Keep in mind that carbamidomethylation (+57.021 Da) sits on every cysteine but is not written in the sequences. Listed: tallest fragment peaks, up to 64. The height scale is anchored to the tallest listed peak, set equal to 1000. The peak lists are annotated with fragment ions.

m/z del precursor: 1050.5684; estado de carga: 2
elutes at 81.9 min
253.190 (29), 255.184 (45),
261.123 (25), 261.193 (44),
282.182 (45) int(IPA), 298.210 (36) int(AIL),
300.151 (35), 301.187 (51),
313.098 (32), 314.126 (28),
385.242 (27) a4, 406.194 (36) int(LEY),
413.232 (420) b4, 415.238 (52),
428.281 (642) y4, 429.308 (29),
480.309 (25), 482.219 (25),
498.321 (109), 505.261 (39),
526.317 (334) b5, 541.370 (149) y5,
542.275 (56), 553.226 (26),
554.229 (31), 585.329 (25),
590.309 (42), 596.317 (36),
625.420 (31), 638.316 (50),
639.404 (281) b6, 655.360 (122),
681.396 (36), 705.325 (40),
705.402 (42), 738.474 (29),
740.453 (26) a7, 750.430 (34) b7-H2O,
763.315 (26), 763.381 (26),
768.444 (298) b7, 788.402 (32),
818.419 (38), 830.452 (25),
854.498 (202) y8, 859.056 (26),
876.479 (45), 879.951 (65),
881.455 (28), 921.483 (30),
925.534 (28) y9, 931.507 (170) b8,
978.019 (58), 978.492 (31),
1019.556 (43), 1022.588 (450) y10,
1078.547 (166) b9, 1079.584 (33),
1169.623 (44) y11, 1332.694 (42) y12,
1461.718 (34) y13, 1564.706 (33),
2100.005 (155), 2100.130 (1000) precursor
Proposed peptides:
* LLDAILEYM[+15.9949]PAPTDIPAIK - 98%
Chemical formula: C97H158N20O29S
Mass error: -0.1 ppm
Bonds covered: 10 of 18
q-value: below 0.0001
Stretches of unproven order: L1-A4, P12-D14, P16-K19

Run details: Cleaved with trypsin.